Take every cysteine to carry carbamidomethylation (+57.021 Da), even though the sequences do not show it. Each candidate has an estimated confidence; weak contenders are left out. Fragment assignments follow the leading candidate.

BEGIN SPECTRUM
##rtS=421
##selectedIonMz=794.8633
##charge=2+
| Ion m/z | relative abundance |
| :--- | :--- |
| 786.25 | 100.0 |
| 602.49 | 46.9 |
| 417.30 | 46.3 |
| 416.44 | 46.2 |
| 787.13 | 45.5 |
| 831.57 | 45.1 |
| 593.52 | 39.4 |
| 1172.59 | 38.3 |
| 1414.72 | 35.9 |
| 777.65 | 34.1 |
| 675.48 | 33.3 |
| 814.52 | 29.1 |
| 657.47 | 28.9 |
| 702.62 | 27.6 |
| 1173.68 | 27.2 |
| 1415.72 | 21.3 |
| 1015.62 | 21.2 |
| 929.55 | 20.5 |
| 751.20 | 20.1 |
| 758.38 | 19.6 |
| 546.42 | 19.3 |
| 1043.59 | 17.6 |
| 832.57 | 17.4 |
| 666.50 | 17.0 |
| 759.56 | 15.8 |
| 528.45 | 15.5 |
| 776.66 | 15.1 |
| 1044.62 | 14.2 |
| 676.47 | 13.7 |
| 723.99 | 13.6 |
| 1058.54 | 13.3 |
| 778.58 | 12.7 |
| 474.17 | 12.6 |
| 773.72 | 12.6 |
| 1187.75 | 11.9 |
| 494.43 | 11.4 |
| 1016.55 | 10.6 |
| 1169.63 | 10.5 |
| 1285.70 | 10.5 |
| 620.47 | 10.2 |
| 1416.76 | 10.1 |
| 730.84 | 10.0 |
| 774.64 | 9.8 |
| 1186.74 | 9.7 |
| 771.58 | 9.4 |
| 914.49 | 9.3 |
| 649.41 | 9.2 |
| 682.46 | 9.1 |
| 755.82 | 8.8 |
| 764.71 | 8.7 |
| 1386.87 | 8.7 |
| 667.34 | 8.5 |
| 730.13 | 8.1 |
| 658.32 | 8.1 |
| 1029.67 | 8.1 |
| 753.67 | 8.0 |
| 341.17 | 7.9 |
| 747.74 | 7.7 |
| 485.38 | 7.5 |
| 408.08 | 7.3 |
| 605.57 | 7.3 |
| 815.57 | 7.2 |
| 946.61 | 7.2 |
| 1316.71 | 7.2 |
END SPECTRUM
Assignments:
y(3) 417.30
y(4) 546.42
y(5) 675.48
y(6) 831.57
y(6)^2 416.44
y(7) 946.61
y(9)^2 602.49
y(11)^2 702.62
b(7) 758.38
b(8) 914.49
b(9) 1043.59
b(10) 1172.59
b(11) 1285.70
b(12) 1414.72
y(4)-H2O 528.45
y(5)-H2O 657.47
y(6)-NH3 814.52
y(7)-NH3 929.55
y(8)-NH3 1058.54
y(9)-H2O^2 593.52
precursor-H2O^2 786.25
y(5)-H2O M+1 658.32
y(5) M+1 676.47
y(6)-NH3 M+1 815.57
y(6) M+1 832.57
b(9) M+1 1044.62
b(10) M+1 1173.68
b(12) M+1 1415.72
Sequences that fit: {"ANAEQEDREELER": "99%"}
Modifications: none; Elemental formula: C62H101N21O28; Monoisotopic mass: 1587.7125 Da; Explained intensity: 63%; Backbone bonds with an ion: 9 of 12; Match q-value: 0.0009

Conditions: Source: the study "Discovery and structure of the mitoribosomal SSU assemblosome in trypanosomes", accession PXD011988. The specimen is from Trypanosoma brucei brucei TREU927. Experimental condition: strain: TREU927; material: affinity-purified mitoribosomal small subunit assembly intermediate. Cleavage enzyme: trypsin. Measurements were performed with LTQ Orbitrap Elite as the instrument. MS2 resolution: low (0.5 m/z tolerance).